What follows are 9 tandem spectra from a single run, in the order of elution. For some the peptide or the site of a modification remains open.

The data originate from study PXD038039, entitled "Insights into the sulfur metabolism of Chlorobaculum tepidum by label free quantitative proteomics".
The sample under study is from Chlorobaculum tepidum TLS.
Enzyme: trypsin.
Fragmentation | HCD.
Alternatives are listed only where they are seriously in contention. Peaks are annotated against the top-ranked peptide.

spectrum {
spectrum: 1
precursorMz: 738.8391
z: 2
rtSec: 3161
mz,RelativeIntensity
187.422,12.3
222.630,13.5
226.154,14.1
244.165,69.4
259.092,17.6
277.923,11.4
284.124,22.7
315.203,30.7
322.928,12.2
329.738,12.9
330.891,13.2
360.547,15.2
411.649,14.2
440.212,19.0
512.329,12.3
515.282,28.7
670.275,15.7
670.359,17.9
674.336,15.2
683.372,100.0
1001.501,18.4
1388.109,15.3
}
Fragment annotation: no ion series assigned
Possible peptides: no reliable match

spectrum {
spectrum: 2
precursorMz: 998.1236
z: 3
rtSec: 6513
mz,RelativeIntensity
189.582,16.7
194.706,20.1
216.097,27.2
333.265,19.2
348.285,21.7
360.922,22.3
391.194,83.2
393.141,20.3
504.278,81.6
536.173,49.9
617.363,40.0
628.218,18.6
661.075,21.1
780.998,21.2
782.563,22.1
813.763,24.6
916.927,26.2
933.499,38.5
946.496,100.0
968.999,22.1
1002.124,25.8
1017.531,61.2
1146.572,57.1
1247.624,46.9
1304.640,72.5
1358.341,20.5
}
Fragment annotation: no ion series assigned
Possible peptides: unidentified

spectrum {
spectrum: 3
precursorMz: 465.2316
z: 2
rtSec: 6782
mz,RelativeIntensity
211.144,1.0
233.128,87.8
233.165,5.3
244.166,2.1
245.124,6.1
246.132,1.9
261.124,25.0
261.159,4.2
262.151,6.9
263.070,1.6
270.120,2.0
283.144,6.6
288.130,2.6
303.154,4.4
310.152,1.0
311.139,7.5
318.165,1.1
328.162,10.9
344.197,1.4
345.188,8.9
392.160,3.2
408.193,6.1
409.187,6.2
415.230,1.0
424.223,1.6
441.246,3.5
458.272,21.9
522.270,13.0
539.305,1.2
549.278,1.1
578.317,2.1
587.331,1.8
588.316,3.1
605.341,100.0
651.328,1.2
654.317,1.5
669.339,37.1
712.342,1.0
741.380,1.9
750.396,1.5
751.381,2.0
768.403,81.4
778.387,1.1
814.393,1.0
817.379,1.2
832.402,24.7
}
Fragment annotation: no ion series assigned
Possible peptides: not identified

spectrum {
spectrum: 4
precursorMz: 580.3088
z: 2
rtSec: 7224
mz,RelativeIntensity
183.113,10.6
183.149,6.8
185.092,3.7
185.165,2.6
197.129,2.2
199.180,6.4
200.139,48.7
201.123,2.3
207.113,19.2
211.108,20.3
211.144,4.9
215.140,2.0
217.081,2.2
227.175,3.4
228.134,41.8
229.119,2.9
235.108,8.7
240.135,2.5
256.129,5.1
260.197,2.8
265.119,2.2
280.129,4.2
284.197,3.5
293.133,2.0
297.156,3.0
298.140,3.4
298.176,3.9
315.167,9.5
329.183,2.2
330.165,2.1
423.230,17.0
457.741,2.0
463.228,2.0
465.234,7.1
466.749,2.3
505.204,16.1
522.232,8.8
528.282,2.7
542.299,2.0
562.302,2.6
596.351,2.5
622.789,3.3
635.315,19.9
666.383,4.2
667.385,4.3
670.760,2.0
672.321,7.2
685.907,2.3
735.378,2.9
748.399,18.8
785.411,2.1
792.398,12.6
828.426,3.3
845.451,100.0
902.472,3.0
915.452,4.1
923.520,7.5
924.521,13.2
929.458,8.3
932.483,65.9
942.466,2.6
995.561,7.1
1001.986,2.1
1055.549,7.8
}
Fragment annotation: no ion series assigned
Possible peptides: no peptide assigned

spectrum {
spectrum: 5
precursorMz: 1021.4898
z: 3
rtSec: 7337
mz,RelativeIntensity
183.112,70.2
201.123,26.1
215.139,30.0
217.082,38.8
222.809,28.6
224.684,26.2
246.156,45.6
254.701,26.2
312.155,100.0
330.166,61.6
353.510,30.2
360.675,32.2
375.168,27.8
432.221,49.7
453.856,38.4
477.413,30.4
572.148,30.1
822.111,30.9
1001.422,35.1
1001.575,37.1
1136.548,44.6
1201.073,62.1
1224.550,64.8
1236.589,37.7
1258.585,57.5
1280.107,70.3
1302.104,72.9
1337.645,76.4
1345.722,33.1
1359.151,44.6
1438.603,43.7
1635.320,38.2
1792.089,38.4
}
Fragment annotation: no ion series assigned
Possible peptides: no confident match

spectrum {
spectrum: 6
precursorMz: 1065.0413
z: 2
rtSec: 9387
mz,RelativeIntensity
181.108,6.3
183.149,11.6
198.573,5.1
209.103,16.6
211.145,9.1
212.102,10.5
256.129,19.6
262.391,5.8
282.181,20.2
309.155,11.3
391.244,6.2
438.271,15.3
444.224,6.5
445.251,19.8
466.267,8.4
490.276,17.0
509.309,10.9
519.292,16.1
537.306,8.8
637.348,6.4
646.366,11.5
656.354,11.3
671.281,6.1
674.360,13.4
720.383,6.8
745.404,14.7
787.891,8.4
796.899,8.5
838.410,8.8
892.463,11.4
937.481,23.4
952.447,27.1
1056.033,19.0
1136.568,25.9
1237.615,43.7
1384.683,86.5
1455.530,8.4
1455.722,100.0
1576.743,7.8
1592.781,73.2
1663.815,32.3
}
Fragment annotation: no ion series assigned
Possible peptides: not identified

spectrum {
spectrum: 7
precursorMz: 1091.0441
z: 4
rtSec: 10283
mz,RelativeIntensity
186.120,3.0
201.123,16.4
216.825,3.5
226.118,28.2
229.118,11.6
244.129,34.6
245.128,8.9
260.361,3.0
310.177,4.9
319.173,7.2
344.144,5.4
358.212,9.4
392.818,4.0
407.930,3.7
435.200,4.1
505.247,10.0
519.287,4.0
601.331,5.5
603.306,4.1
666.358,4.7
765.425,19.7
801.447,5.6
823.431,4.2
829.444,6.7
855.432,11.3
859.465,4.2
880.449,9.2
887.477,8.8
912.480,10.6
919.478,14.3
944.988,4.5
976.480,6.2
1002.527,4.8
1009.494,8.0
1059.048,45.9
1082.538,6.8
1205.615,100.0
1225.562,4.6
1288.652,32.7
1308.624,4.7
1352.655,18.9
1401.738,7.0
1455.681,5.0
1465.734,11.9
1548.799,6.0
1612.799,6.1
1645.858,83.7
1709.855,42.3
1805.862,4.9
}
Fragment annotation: no ion series assigned
Possible peptides: unknown

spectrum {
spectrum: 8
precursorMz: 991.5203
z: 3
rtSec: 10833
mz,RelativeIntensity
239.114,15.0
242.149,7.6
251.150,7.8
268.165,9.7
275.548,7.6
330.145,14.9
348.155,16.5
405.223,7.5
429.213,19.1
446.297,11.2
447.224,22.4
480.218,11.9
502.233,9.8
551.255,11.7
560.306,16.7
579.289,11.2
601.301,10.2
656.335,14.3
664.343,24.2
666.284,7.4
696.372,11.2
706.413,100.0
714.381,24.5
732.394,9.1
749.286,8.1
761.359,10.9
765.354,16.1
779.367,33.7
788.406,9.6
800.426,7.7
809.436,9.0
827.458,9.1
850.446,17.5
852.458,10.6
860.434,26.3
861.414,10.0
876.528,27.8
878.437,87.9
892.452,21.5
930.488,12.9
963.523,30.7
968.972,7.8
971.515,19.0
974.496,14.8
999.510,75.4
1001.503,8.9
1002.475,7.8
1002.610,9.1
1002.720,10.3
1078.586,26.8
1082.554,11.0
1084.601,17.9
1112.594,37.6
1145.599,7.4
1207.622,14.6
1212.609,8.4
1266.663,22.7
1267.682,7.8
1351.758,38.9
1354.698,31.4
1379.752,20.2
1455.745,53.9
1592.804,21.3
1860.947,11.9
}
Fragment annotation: no ion series assigned
Possible peptides: no confident match

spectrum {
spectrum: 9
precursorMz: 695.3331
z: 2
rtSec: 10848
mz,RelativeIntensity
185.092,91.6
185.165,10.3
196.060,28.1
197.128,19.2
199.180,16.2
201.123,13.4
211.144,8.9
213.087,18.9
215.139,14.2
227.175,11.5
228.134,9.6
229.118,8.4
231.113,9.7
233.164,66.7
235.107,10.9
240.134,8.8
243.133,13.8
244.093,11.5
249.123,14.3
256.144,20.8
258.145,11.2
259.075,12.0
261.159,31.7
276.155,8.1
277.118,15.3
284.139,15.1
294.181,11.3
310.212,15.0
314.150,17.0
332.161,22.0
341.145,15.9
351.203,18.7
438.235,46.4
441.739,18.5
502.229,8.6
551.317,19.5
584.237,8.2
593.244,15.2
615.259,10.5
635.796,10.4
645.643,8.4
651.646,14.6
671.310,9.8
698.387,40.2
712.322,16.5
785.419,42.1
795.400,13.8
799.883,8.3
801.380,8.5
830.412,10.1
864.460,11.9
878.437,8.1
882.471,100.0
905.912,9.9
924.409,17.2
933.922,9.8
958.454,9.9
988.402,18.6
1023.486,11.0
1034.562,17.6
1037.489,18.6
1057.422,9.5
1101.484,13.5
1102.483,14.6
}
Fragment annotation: no ion series assigned
Possible peptides: no peptide assigned